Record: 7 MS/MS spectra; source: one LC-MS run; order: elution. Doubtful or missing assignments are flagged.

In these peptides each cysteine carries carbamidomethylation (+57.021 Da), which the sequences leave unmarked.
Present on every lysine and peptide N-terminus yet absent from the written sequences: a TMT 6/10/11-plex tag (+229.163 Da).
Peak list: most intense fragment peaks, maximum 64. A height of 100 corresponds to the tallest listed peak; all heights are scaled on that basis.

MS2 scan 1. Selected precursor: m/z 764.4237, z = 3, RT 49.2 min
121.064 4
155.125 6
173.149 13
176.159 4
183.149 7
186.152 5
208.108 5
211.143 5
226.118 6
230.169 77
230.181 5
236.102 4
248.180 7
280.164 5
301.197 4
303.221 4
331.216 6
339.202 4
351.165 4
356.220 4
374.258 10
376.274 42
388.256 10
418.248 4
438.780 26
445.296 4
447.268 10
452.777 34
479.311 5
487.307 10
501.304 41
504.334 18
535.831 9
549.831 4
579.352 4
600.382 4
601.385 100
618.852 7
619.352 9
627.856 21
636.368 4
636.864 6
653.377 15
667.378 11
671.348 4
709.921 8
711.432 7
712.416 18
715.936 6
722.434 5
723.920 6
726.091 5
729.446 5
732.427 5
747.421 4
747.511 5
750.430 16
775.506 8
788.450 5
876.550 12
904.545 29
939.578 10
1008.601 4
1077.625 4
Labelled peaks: 601.385 is y3+; 230.169 is intact tag; 376.274 is y1+; 501.304 is b5++; 452.777 is b4++; 904.545 is b4+; 627.856 is b8-H3PO4++; 712.416 is y4-NH3+; 504.334 is y2+; 876.550 is a4+; 939.578 is y6+; 487.307 is y2-NH3+; 388.256 is b3++; 775.506 is b3+; 711.432 is y4-H2O+; 183.149 is internal-PL-CO; 331.216 is b1+; 226.118 is internal-QP; 211.143 is internal-PL; 729.446 is y4+; 747.511 is a3+; 549.831 is b6++; 301.197 is y3++; 1008.601 is y7-H3PO4+; 303.221 is a1+; 418.248 is b2+; 339.202 is internal-PLQ; 445.296 is internal-SK
What it could be:
#1 TSKEPPSS(ph)PLQPQK (0.90)
#2 TSKEPPS(ph)SPLQPQK (0.05)
The peaks do not settle the modification site.
Mods: phosphorylation on S8
Matched intensity: 66%
Precursor neutral mass: 2290.249 Da
Stretches of unproven order: S7-S8, P9-L10

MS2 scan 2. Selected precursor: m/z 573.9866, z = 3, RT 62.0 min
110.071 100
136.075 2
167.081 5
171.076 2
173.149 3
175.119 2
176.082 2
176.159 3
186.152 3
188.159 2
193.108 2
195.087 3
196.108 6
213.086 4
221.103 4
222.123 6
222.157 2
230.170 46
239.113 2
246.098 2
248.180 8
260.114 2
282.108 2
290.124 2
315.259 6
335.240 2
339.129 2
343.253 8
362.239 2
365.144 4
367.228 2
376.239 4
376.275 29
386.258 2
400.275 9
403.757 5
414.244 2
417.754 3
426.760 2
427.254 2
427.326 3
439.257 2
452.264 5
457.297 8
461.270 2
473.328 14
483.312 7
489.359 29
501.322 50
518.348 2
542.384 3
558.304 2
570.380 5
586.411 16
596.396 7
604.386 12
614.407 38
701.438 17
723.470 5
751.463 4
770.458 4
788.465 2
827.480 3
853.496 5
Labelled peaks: 110.071 is imm. H; 501.322 is b3+; 230.170 is intact tag; 614.407 is b4+; 489.359 is y2+; 376.275 is y1+; 701.438 is y4+; 586.411 is a4+; 473.328 is a3+; 604.386 is y3+; 400.275 is b2+; 343.253 is b1+; 483.312 is b3-H2O+; 596.396 is b4-H2O+; 315.259 is a1+; 723.470 is a5+; 770.458 is y5-H3PO4+; 213.086 is internal-PD; 376.239 is b5++; 221.103 is internal-HT-H2O; 751.463 is b5+; 417.754 is b6-H2O++; 367.228 is b5-H2O++; 461.270 is b7-H3PO4++; 426.760 is b6++; 239.113 is internal-HT
What it could be:
#1 IGTLHTS(ph)PDLK (0.55)
#2 IGTLHT(ph)SPDLK (0.45)
The peaks do not settle the modification site.
Precursor neutral mass: 1718.938 Da

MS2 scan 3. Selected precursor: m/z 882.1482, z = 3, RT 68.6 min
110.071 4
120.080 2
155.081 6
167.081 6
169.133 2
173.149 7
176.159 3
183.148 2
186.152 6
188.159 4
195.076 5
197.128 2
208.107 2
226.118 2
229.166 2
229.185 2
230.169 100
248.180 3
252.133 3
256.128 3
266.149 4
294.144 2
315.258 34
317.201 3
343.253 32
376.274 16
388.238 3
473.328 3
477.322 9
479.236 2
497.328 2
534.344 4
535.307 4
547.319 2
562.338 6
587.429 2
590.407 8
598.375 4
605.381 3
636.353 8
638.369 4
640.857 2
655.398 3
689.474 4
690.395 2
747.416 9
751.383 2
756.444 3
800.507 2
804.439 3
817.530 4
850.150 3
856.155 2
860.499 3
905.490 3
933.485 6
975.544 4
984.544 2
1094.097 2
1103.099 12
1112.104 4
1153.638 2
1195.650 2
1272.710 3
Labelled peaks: 230.169 is intact tag; 315.258 is a1+; 343.253 is b1+; 376.274 is y1+; 477.322 is y2+; 590.407 is y3+; 636.353 is y9++; 817.530 is y5+; 638.369 is b12-H3PO4++; 598.375 is b4+; 689.474 is y4+; 256.128 is internal-PGT; 800.507 is y5-NH3+; 547.319 is b10++; 497.328 is b3+; 226.118 is internal-PGA
What it could be:
#1 IPGTPGAGGRLS(ph)PENNQVLTK (0.98)
Mods: phosphorylation on S12
Matched intensity: 59%
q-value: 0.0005
Precursor neutral mass: 2643.423 Da
Stretches of unproven order: P2-G3, P5-R10, L11-S12, P13-N16

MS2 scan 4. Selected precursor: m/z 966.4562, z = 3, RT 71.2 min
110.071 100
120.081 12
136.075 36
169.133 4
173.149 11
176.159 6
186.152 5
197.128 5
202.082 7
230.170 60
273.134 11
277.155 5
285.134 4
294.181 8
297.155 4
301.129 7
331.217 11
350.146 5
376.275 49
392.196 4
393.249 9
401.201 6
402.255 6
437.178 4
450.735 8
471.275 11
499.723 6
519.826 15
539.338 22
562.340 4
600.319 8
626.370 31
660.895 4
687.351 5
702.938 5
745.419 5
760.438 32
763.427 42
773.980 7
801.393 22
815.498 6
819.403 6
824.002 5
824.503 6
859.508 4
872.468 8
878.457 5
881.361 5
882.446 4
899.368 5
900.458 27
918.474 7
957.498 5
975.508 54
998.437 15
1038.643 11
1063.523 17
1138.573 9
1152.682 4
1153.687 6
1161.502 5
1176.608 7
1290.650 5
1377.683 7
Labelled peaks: 110.071 is imm. H; 230.170 is intact tag; 975.508 is y6+; 376.275 is y1+; 763.427 is y4+; 136.075 is imm. Y; 626.370 is y3+; 900.458 is b7-H3PO4+; 539.338 is y2+; 801.393 is b6-H3PO4+; 1063.523 is b8-H3PO4+; 998.437 is b7+; 120.081 is imm. F; 273.134 is internal-HY-CO; 331.217 is b1+; 471.275 is b3-H3PO4+; 1138.573 is y7+; 600.319 is b4-H3PO4+; 1377.683 is b11-H3PO4+; 301.129 is internal-HY; 202.082 is internal-SN; 1176.608 is b9-H3PO4+; 402.255 is b2+; 1290.650 is b10-H3PO4+; 745.419 is y4-H2O+; 687.351 is b5-H3PO4+; 1161.502 is b8+; 881.361 is b6-H2O+; 957.498 is y6-H2O+; 899.368 is b6+; 878.457 is y5+; 277.155 is internal-YL; 350.146 is internal-PDH; 437.178 is internal-PDHS; 285.134 is internal-FH
What it could be:
#1 TAS(ph)ESNVYLNSFHYPDHSYK (0.90)
#2 TASES(ph)NVYLNSFHYPDHSYK (0.05)
The peaks do not settle the modification site.
Mods: phosphorylation on S3
Matched intensity: 75%
Precursor neutral mass: 2896.347 Da
Stretches of unproven order: S3-N6, L9-H13

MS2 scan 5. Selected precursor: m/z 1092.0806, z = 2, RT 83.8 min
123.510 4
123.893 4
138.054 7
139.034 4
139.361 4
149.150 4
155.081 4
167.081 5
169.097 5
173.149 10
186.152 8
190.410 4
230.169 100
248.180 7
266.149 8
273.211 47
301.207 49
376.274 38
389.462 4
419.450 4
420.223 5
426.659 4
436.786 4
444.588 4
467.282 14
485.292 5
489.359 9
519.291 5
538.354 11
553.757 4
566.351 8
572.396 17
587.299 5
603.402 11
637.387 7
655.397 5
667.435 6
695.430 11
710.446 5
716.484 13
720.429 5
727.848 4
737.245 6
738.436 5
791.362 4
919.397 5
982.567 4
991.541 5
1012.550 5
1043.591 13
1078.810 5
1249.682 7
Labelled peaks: 230.169 is intact tag; 301.207 is b1+; 273.211 is a1+; 376.274 is y1+; 467.282 is b3-H2O+; 716.484 is y4+; 603.402 is y3+; 489.359 is y2+; 566.351 is b4-H2O+; 637.387 is b5-H2O+; 655.397 is b5+; 991.541 is y6+; 485.292 is b3+; 738.436 is b6-H3PO4+
What it could be:
#1 APSVAT(ph)VGSICDLNLK (0.85)
#2 APSVATVGS(ph)ICDLNLK (0.05)
The peaks do not settle the modification site.
Mods: phosphorylation on T6
Matched intensity: 58%
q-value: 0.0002
Precursor neutral mass: 2182.147 Da
Stretches of unproven order: P2-S3, V4-A5, T6-I10, C11-D12

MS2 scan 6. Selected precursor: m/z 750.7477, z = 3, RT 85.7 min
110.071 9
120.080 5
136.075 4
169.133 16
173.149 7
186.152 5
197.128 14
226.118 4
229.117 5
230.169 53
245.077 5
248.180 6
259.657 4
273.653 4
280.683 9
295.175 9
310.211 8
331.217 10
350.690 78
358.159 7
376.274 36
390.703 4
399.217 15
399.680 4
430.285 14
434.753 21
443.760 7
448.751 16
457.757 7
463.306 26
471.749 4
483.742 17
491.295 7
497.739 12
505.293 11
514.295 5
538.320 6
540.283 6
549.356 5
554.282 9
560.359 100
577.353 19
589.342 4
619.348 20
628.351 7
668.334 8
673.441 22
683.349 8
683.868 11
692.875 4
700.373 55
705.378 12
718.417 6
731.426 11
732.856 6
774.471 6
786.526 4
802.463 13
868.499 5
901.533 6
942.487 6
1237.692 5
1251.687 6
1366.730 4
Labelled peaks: 560.359 is y3+; 350.690 is b4-H3PO4++; 700.373 is b4-H3PO4+; 230.169 is intact tag; 376.274 is y1+; 463.306 is y2+; 673.441 is y4+; 619.348 is b9-H3PO4++; 169.133 is internal-PV-CO; 448.751 is b6-H3PO4++; 399.217 is b5-H3PO4++; 197.128 is internal-PV; 497.739 is b6++; 683.868 is b10-H3PO4++; 505.293 is b7-H3PO4++; 554.282 is b7++; 280.683 is y3++; 668.334 is b9++; 310.211 is internal-PVI; 358.159 is internal-IDE; 732.856 is b10++; 538.320 is internal-PVIID; 245.077 is internal-DE; 1237.692 is b9-H3PO4+; 229.117 is internal-ID; 273.653 is b2++; 1366.730 is b10-H3PO4+; 589.342 is a3+; 399.680 is b4++; 786.526 is y5+
What it could be:
#1 RCAT(ph)PVIIDEILPSK (0.99)
Mods: phosphorylation on T4
Matched intensity: 68%
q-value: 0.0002
Precursor neutral mass: 2249.221 Da
Stretches of unproven order: R1-C2, A3-T4, P5-V6, I8-D9

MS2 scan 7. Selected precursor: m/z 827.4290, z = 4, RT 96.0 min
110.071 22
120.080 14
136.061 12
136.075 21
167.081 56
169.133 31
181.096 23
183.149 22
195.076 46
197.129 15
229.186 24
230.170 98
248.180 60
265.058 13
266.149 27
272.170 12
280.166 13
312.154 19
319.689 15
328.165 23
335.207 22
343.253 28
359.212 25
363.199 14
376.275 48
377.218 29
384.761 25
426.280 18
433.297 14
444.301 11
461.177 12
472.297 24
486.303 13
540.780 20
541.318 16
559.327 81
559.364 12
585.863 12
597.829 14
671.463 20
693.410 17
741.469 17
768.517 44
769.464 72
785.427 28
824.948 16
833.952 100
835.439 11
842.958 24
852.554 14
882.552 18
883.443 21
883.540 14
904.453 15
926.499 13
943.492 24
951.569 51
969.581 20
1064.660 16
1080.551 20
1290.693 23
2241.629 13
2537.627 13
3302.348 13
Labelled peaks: 833.952 is y15-H3PO4++; 230.170 is intact tag; 559.327 is b3+; 769.464 is b5+; 951.569 is b7-H2O+; 785.427 is y14-H3PO4++; 359.212 is b1+; 472.297 is b2+; 943.492 is y8+; 1290.693 is y11+; 110.071 is imm. H; 540.780 is y9++; 1080.551 is y9+; 969.581 is b7+; 882.552 is b6+; 741.469 is a5+; 541.318 is b3-H2O+; 1064.660 is b8-H2O+; 363.199 is y6-NH3++; 486.303 is y4+; 461.177 is internal-PS(ph)PV; 272.170 is y2+; 444.301 is a2+
What it could be:
#1 ELSPLISLPS(ph)PVPPLS(ph)PIHSNQQTLPR (0.98)
Mods: phosphorylation on S10 and phosphorylation on S16
Matched intensity: 45%
Precursor neutral mass: 3305.687 Da
Stretches of unproven order: P4-L5, L8-S16, P17-I18, S20-Q23, T24-L25, P26-R27

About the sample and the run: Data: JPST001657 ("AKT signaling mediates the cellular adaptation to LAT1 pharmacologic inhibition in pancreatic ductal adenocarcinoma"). Species sampled: Homo sapiens. The protease here was trypsin. These spectra were measured on Q Exactive.